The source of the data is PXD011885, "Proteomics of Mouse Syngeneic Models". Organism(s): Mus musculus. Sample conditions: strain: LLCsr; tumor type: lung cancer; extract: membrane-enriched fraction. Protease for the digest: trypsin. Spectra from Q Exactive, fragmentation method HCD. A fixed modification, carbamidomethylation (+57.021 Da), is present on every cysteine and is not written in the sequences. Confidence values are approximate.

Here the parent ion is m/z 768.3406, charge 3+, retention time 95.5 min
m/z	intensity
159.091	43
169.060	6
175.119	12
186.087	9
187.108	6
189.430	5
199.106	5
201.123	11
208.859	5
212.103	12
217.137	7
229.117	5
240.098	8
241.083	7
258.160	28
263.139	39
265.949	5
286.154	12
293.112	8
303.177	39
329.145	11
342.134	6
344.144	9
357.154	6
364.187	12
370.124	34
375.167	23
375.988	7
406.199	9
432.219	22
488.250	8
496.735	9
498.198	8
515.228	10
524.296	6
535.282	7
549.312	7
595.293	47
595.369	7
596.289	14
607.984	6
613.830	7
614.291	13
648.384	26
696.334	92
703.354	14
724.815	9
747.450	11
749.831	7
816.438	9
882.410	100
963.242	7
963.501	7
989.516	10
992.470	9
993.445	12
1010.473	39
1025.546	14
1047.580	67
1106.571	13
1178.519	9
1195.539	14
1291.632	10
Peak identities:
y1 175.119
y2 303.177
y3 432.219
y4 595.293
y5 696.334
y6 882.410
y7 1010.473
y9 1195.539
b2 286.154
b4 515.228
b5 614.291
y7-H2O 992.470
y7-NH3 993.445
y7-H2O++ 496.735
y9-NH3 1178.519
b4-NH3 498.198
b5-H2O 596.289
a2 258.160
internal-GQ 186.087
internal-VE-CO 201.123
internal-VE 229.117
internal-YE 293.112
internal-VND 329.145
internal-DVE 344.144
imm(W) 159.091
Rank 1: WVNDVEDSYGQQWTYEQR
Estimated confidence: near certain
Modifications: none
Molecular formula: C102H139N27O35
Calculated mass: 2301.9927 Da
Error: +3.2 ppm
Share of listed intensity explained: 56%
Cleavages seen: 11 of 17
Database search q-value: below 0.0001
Source protein: Sodium/potassium-transporting ATPase subunit alpha-1 (Atp1a1, Q8VDN2)
Species: Mus musculus
Measured neutral mass: 2302.000 Da
Order not fixed by the main ion series: W1-V2, N3-D4, E6-Y9, G10-Q11
Looks chimeric with: GAHGIIVVYDVTDQESFNNVK, 3+, precursor 769.06. Ions: b6 549.312, b7 648.384, b8 747.450, b10 1025.546